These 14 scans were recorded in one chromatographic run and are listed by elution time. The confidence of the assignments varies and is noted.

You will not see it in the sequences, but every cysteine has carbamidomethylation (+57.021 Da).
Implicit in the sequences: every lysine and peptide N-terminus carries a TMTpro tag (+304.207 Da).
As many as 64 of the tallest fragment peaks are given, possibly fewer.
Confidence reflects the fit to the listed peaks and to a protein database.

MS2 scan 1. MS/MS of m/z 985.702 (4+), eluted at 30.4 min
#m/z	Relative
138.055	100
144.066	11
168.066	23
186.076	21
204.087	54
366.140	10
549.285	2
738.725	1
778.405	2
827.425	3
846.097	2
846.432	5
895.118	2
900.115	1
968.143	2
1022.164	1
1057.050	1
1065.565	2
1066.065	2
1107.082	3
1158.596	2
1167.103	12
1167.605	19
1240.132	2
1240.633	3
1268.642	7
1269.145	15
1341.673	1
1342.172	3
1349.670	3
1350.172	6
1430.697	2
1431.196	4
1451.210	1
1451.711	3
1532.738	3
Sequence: no confident match
Precursor neutral mass: 3938.779 Da

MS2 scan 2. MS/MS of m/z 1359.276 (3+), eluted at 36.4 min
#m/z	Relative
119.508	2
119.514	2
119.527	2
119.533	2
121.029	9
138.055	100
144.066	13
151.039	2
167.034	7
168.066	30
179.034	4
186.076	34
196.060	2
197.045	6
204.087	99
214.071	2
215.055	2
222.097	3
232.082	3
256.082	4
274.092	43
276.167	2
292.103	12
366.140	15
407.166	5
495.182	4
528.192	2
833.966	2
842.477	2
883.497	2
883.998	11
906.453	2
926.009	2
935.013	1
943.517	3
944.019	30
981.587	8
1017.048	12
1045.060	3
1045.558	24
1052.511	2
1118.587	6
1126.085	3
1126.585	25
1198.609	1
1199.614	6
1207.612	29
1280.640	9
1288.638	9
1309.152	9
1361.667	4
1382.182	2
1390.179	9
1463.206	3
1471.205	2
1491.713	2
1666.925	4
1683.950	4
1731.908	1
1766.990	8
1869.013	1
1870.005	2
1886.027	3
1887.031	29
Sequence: KEDALN(+2391.86)ETR - 90%
PTMs: an N-glycan of composition HexNAc5Hex4Fuc1NeuAc2 on N6; Formula: C151[13C]14H273N23[15N]4O89; Bonds covered: 2 of 8; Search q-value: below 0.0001; Precursor neutral mass: 4074.806 Da
Peak labels: oxonium HexNAc fragment 138.055, oxonium HexNAc fragment 144.066, oxonium HexNAc-2H2O 168.066, oxonium HexNAc-H2O 186.076, oxonium HexNAc 204.087, oxonium NeuAc-H2O 274.092, y2 276.167, oxonium NeuAc 292.103, oxonium HexHexNAc 366.140, oxonium Hex2HexNAc 528.192, Y0^2 842.477, Y1^2 944.019, b3 981.587, Y1+Fuc^2 1017.048, Y2^2 1045.558, Y2+Fuc^2 1118.587, Y3^2 1126.585, Y4^2 1207.612, Y5^2 1288.638, Y0 1683.950, Y1 1887.031

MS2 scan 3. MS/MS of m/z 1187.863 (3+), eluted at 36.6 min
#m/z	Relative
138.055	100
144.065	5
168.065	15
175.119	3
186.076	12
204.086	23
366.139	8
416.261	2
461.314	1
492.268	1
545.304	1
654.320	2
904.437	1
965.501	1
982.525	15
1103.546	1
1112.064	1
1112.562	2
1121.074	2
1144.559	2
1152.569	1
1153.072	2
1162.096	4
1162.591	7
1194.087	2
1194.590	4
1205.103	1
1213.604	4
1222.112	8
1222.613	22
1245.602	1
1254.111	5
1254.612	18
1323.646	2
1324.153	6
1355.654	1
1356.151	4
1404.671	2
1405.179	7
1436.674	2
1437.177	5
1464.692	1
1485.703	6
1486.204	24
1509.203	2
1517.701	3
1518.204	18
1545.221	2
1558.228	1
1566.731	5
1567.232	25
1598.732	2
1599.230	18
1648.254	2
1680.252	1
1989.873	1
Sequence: RGTFTDCALAN(+1257.45)M(+15.99)TEQIR - 90%
PTMs: an N-glycan of composition HexNAc3Hex4 on N11 and oxidation on M12; Formula: C137[13C]7H238N30[15N]2O67S2; Bonds covered: 7 of 16; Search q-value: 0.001; Precursor neutral mass: 3560.567 Da
Peak labels: oxonium HexNAc fragment 138.055, oxonium HexNAc fragment 144.065, oxonium HexNAc-2H2O 168.065, y1 175.119, oxonium HexNAc-H2O 186.076, oxonium HexNAc 204.086, oxonium HexHexNAc 366.139, y3 416.261, b1 461.314, y4 545.304, b6-NH3 965.501, b6 982.525, Y0^2 1152.569, Y0^2 isotope 1153.072, y10 1162.591, b8 1213.604, Y1^2 1254.111, Y2^2 1355.654, Y3^2 1436.674, Y3^2 isotope 1437.177, Y4^2 1517.701, Y5^2 1598.732

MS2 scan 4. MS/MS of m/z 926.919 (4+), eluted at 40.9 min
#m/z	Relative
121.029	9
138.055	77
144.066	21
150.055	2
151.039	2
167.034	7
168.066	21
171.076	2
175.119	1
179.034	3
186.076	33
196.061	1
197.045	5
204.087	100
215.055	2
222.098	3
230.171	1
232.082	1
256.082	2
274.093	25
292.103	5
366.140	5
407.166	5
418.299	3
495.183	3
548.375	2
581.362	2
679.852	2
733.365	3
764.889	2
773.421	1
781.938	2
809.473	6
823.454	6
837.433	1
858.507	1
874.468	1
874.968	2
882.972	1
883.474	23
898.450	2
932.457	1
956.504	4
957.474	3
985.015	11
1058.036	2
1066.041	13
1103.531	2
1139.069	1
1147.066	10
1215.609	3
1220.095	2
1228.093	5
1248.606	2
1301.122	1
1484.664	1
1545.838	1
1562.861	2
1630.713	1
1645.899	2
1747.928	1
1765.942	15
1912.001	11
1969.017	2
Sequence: LYLDHNN(+2141.79)LTR - 90%
PTMs: an N-glycan of composition HexNAc6Hex3Fuc1NeuAc1 on N7; Formula: C146[13C]7H247N25[15N]2O77; Bonds covered: 4 of 9; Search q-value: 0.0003; Precursor neutral mass: 3703.647 Da
Peak labels: oxonium HexNAc fragment 138.055, oxonium HexNAc fragment 144.066, oxonium HexNAc-2H2O 168.066, y1 175.119, oxonium HexNAc-H2O 186.076, oxonium HexNAc 204.087, oxonium NeuAc-H2O 274.093, oxonium NeuAc 292.103, oxonium HexHexNAc 366.140, b1 418.299, b2 581.362, Y0^2 781.938, b4 809.473, Y1^2 883.474, Y1+Fuc^2 956.504, Y2^2 985.015, Y2+Fuc^2 1058.036, Y3^2 1066.041, Y4^2 1147.066, Y5^2 1228.093, Y0 1562.861, Y1 1765.942, Y1+Fuc 1912.001, Y2 1969.017

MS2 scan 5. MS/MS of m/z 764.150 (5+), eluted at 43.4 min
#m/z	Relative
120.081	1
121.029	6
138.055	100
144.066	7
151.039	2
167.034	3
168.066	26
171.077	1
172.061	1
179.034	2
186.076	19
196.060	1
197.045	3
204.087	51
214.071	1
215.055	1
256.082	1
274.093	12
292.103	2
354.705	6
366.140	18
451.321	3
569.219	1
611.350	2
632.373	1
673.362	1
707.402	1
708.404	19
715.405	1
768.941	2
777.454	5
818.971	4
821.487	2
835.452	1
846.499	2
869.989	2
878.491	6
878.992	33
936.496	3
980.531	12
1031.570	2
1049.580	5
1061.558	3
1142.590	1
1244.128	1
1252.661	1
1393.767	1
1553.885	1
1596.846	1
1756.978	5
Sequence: GGNVTLPCK with an N-glycan of about 2263 Da, composition not settled - 90%
Precursor neutral mass: 3815.714 Da
Peak labels: oxonium HexNAc fragment 138.055, oxonium HexNAc fragment 144.066, oxonium HexNAc-2H2O 168.066, oxonium HexNAc-H2O 186.076, oxonium HexNAc 204.087, oxonium NeuAc-H2O 274.093, oxonium NeuAc 292.103, y3^2 354.705, oxonium HexHexNAc 366.140, y1 451.321, y2 611.350, b4 632.373, y3 708.404, b5-H2O 715.405, Y0^2 777.454, y4 821.487, b6 846.499, Y1^2 878.992, Y2^2 980.531, Y3^2 1061.558, Y4^2 1142.590, Y0 1553.885, Y1 1756.978

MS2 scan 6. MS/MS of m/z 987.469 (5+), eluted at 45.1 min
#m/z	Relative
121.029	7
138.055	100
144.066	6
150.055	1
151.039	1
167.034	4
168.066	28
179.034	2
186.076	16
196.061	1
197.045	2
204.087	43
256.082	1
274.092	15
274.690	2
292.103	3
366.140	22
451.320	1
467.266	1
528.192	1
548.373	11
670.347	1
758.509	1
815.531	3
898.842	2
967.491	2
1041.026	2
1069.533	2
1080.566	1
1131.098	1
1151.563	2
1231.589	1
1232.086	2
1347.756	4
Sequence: none found
Precursor neutral mass: 4932.309 Da

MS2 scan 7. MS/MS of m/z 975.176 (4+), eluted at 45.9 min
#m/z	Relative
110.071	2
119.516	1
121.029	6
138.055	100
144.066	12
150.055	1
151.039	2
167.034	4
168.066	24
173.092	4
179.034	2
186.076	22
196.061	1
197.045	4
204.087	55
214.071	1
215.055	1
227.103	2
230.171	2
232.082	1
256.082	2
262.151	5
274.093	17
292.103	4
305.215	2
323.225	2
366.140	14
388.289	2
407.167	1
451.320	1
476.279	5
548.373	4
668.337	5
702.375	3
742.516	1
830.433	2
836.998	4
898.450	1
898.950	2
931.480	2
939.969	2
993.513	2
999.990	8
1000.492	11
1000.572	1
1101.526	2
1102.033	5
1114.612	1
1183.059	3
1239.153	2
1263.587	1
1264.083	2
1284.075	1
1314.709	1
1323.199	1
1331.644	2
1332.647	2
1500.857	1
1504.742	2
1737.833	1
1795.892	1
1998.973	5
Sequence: FENQTGFPPPDSR carrying about 2102 Da of N-glycan of unsettled composition - 90%
Precursor neutral mass: 3896.675 Da
Peak labels: oxonium HexNAc fragment 138.055, oxonium HexNAc fragment 144.066, oxonium HexNAc-2H2O 168.066, oxonium HexNAc-H2O 186.076, oxonium HexNAc 204.087, y2 262.151, whole tag 305.215, oxonium HexHexNAc 366.140, y6 668.337, Y0^2 898.450, Y0^2 isotope 898.950, Y1^2 999.990, Y1^2 isotope 1000.492, y10 1101.526, Y4^2 1263.587, Y4^2 isotope 1264.083, Y0 1795.892, Y1 1998.973

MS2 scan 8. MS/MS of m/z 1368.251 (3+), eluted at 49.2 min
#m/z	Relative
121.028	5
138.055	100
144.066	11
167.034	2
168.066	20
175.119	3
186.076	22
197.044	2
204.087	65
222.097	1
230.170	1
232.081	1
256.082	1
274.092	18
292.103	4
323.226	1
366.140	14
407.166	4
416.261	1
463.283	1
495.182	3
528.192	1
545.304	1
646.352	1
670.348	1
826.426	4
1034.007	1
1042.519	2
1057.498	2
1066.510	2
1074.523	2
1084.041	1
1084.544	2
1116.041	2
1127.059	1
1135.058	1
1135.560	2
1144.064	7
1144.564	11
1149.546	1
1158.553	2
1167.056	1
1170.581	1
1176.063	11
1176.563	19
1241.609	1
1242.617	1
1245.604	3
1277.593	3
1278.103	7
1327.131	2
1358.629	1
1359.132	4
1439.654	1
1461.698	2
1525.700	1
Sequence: GTFTDCALAN(+1954.70)M(+15.99)TEQIR - 90%
PTMs: an N-glycan of composition HexNAc5Hex4NeuAc1 on N10 and oxidation on M11; Formula: C158[13C]7H269N29[15N]2O84S2; Bonds covered: 9 of 15; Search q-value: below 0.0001; Precursor neutral mass: 4101.731 Da
Peak labels: oxonium HexNAc fragment 138.055, oxonium HexNAc fragment 144.066, oxonium HexNAc-2H2O 168.066, y1 175.119, oxonium HexNAc-H2O 186.076, oxonium HexNAc 204.087, oxonium NeuAc-H2O 274.092, oxonium NeuAc 292.103, oxonium HexHexNAc 366.140, y3 416.261, b2 463.283, oxonium Hex2HexNAc 528.192, y4 545.304, y5 646.352, b5 826.426, b7 1057.498, y9-NH3 1074.523, b8 1170.581, Y1^2 1176.063, Y1^2 isotope 1176.563, b9 1241.609, b9 isotope 1242.617, Y2^2 1277.593, Y2^2 isotope 1278.103, Y3^2 1358.629, Y4^2 1439.654

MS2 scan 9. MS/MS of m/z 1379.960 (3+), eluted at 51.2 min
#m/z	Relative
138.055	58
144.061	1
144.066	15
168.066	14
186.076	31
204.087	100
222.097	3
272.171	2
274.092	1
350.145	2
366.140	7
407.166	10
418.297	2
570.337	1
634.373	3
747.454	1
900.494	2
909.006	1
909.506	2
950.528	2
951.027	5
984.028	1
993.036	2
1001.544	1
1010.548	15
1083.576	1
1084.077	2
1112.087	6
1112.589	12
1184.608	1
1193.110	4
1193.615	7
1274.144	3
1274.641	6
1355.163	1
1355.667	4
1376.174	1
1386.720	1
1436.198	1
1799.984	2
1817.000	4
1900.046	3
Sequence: ITDIENGSLANIPR plus an N-glycan near 2321 Da; its composition is open - 90%
Precursor neutral mass: 4136.858 Da
Peak labels: oxonium HexNAc fragment 138.055, oxonium HexNAc fragment 144.066, oxonium HexNAc-2H2O 168.066, oxonium HexNAc-H2O 186.076, oxonium HexNAc 204.087, y2 272.171, oxonium HexHexNAc 366.140, b1 418.297, y5 570.337, b3 634.373, b4 747.454, Y0^2 909.006, Y0^2 isotope 909.506, Y1^2 1010.548, Y1+Fuc^2 1083.576, Y1+Fuc^2 isotope 1084.077, Y2^2 1112.087, Y2^2 isotope 1112.589, Y3^2 1193.110, Y3^2 isotope 1193.615, Y4^2 1274.144, Y4^2 isotope 1274.641, Y5^2 1355.163, Y5^2 isotope 1355.667, Y0 1817.000

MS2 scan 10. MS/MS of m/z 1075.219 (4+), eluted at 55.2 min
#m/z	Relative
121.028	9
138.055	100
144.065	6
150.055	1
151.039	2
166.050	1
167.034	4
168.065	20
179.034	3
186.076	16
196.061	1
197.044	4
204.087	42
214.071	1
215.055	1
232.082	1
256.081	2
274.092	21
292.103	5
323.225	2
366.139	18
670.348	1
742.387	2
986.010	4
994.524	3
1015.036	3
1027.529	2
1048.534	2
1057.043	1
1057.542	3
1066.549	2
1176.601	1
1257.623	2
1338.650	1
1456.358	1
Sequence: no confident match
Precursor neutral mass: 4296.847 Da

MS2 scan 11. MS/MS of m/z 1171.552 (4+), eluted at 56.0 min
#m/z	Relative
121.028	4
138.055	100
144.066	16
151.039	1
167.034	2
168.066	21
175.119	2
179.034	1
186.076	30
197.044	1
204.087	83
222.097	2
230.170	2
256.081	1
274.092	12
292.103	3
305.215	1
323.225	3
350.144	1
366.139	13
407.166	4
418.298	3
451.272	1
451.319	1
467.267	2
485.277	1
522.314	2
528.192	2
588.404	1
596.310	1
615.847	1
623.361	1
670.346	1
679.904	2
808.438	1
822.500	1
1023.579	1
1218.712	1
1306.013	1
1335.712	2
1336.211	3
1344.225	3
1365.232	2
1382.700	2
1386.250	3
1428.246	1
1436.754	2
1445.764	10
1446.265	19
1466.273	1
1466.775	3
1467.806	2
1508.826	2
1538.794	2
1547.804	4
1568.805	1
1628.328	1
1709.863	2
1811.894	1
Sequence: LGLSFNSISAVDN(+1995.73)GSLANTPHLR - 90%
PTMs: an N-glycan of composition HexNAc6Hex3NeuAc1 on N13; Formula: C188[13C]7H317N39[15N]2O90; Bonds covered: 9 of 22; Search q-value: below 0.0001; Precursor neutral mass: 4682.179 Da
Peak labels: oxonium HexNAc fragment 138.055, oxonium HexNAc fragment 144.066, oxonium HexNAc-2H2O 168.066, y1 175.119, oxonium HexNAc-H2O 186.076, oxonium HexNAc 204.087, oxonium NeuAc-H2O 274.092, oxonium NeuAc 292.103, whole tag 305.215, oxonium HexHexNAc 366.139, b1 418.298, y4 522.314, oxonium Hex2HexNAc 528.192, b3 588.404, y5 623.361, y7 808.438, b5 822.500, b7 1023.579, Y0^2 1344.225, Y1^2 1445.764, Y1^2 isotope 1446.265, b12 1508.826, Y3^2 1628.328

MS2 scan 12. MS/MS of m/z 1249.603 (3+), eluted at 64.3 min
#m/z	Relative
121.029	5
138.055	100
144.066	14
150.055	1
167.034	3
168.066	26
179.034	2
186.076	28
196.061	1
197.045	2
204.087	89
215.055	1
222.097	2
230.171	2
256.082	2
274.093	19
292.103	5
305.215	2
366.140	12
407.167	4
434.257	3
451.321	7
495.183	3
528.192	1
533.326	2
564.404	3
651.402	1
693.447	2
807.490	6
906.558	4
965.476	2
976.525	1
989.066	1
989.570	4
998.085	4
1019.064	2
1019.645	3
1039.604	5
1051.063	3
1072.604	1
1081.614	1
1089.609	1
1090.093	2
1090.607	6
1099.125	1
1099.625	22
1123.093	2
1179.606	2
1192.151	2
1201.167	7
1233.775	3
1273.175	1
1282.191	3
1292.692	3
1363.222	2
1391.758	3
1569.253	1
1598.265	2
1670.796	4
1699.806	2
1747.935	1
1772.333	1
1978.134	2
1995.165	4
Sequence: EVN(+1751.62)DTLLVNELK - 90%
PTMs: an N-glycan of composition HexNAc4Hex4NeuAc1 on N3; Formula: C143[13C]14H262N22[15N]4O76; Bonds covered: 9 of 11; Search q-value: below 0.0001; Precursor neutral mass: 3745.787 Da
Peak labels: oxonium HexNAc fragment 138.055, oxonium HexNAc fragment 144.066, oxonium HexNAc-2H2O 168.066, oxonium HexNAc-H2O 186.076, oxonium HexNAc 204.087, oxonium NeuAc-H2O 274.093, oxonium NeuAc 292.103, whole tag 305.215, oxonium HexHexNAc 366.140, b1 434.257, y1 451.321, oxonium Hex2HexNAc 528.192, b2 533.326, y2 564.404, y3 693.447, y4 807.490, y5 906.558, b6 976.525, Y0^2 998.085, y6 1019.645, b7 1089.609, Y1^2 1099.625, Y2^2 1201.167, y8 1233.775, Y3^2 1282.191, Y4^2 1363.222, Y0 1995.165

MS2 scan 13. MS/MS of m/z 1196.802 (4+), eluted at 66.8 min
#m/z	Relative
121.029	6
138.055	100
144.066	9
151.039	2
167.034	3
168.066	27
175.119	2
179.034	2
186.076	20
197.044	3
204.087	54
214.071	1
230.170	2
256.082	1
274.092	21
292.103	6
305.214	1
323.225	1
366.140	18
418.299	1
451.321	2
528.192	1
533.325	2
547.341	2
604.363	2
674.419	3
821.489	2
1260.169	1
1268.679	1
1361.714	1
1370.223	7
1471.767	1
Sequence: LDAPTNLQFVN(+2245.80)ETDSTVLVR at M+2 - 90%
PTMs: an N-glycan of composition HexNAc5Hex4NeuAc2 on N11; Formula: C191[13C]7H322N34[15N]2O98; Bonds covered: 5 of 19; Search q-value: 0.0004; Precursor neutral mass: 4783.179 Da (M+2 peak)
Peak labels: oxonium HexNAc fragment 138.055, oxonium HexNAc fragment 144.066, oxonium HexNAc-2H2O 168.066, y1 175.119, oxonium HexNAc-H2O 186.076, oxonium HexNAc 204.087, oxonium NeuAc-H2O 274.092, oxonium NeuAc 292.103, whole tag 305.214, oxonium HexHexNAc 366.140, b1 418.299, oxonium Hex2HexNAc 528.192, b2 533.325, b3 604.363, y6 674.419, Y0^2 1268.679, y12-H2O 1361.714, Y1^2 1370.223, Y2^2 1471.767

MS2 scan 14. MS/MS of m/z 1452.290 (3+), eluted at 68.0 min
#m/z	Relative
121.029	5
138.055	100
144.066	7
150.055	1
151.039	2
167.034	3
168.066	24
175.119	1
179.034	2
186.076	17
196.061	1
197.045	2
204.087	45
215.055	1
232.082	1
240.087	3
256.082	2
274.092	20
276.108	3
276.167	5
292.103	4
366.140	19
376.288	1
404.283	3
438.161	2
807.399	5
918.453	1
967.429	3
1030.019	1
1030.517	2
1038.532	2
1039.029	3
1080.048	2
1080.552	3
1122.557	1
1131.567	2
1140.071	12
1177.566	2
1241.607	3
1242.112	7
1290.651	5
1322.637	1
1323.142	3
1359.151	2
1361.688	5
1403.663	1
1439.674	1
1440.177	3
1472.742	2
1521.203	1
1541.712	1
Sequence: VCQDCPLLAPLN(+2278.81)DTR - 90%
PTMs: an N-glycan of composition HexNAc5Hex6NeuAc1 on N12; Formula: C168[13C]7H289N29[15N]2O91S2; Bonds covered: 8 of 14; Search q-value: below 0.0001; Precursor neutral mass: 4353.848 Da
Peak labels: oxonium HexNAc fragment 138.055, oxonium HexNAc fragment 144.066, oxonium HexNAc-2H2O 168.066, y1 175.119, oxonium HexNAc-H2O 186.076, oxonium HexNAc 204.087, oxonium NeuAc-H2O 274.092, y2 276.167, oxonium NeuAc 292.103, oxonium HexHexNAc 366.140, a1 376.288, b1 404.283, b4 807.399, b5 967.429, Y0^2 1038.532, Y0^2 isotope 1039.029, Y1^2 1140.071, b7 1177.566, Y2^2 1241.607, Y2^2 isotope 1242.112, b8 1290.651, Y3^2 1322.637, Y3^2 isotope 1323.142, b9 1361.688, Y4^2 1403.663

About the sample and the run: Sample organism: Homo sapiens. The sample: material: aortic valve leaflet; extract: guanidine HCl extract, glycopeptide enriched (HILIC-Z); multiplexed groups: control valve, noncalcified and calcified regions of diseased valve, pooled reference. The digesting enzyme was trypsin. Measured on Orbitrap Ascend (HCD).